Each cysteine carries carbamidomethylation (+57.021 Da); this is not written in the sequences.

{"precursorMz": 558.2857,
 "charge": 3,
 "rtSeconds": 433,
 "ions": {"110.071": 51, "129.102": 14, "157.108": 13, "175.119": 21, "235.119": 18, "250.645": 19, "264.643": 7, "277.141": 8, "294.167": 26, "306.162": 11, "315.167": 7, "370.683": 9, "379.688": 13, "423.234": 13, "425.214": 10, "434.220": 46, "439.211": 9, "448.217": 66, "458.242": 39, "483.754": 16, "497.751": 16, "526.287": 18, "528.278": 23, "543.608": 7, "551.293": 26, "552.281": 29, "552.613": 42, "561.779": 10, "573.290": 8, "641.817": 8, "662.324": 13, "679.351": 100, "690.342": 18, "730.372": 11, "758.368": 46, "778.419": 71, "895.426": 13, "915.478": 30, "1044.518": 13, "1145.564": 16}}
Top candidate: RHPHTEHVQQTFR
Confidence: almost certain, 99%
Modifications: none | Chemical formula: C72H109N27O20 | Theoretical neutral mass: 1671.8342 Da | Error: +0.6 ppm | Share of listed intensity explained: 86% | Protein match: Heat shock protein beta-7 (HSPB7, Q9UBY9) | Species: Homo sapiens | Measured neutral mass: 1671.835 Da | Residues whose order the peaks leave open: R1-H2, T11-F12
Matched peaks: {"679.351": "y5", "778.419": "y6", "448.217": "b7++", "110.071": "immonium H", "758.368": "b6", "552.613": "p-NH3+++", "458.242": "y7++", "915.478": "y7", "552.281": "p-H2O+++", "294.167": "b2", "551.293": "y4", "528.278": "b4", "175.119": "y1", "235.119": "internal-HP", "690.342": "y11++", "497.751": "b8++", "1145.564": "y9", "423.234": "y3", "157.108": "y1-H2O", "379.688": "b6++", "1044.518": "y8", "662.324": "y5-NH3", "895.426": "b7", "306.162": "b5-H2O++", "730.372": "a6", "561.779": "b9++", "439.211": "b7-H2O++", "370.683": "b6-H2O++", "641.817": "y10++", "573.290": "y9++", "277.141": "b2-NH3", "264.643": "b4++", "315.167": "b5++"}

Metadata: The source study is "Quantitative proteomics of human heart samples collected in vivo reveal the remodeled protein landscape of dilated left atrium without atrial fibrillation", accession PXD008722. The sample was prepared from Homo sapiens. Sample details: material: right atrium biopsy; clinical group: mitral valve regurgitation; fraction: 6. Digestion enzyme: trypsin. Tandem mass spectra were obtained on Q Exactive by means of HCD fragmentation.